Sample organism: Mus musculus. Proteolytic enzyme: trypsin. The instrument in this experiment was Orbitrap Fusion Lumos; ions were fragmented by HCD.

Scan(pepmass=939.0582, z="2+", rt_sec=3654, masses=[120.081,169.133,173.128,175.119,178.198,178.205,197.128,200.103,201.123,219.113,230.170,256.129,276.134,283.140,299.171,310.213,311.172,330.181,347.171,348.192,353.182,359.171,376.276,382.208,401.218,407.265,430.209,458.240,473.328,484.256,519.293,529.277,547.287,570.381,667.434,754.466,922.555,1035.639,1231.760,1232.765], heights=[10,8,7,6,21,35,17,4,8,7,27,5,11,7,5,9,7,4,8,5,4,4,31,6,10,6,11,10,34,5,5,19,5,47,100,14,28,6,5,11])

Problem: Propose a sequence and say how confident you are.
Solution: {"TVFAGAVPVLPASPPPK[+229.1629]": 0.99}

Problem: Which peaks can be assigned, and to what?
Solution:
- 120.081: imm. F
- 169.133: internal VP-CO
- 173.128: a2
- 197.128: internal VP
- 200.103: internal AGA
- 201.123: b2
- 219.113: internal FA
- 230.170: whole tag
- 256.129: internal PAS
- 276.134: internal FAG
- 299.171: internal AGAV
- 310.213: internal PVL
- 330.181: b3-H2O
- 347.171: internal FAGA
- 348.192: b3
- 353.182: internal PASP
- 376.276: y1
- 401.218: b4-H2O
- 407.265: internal PVLP
- 458.240: b5-H2O
- 473.328: y2
- 519.293: a6
- 529.277: b6-H2O
- 547.287: b6
- 570.381: y3
- 667.434: y4
- 754.466: y5
- 922.555: y7
- 1035.639: y8
- 1231.760: y10

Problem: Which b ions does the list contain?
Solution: b2, b3 and b6.

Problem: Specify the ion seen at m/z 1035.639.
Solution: m/z 1035.639 = y8; the last 8 residues (LPASPPPK), charge 1+.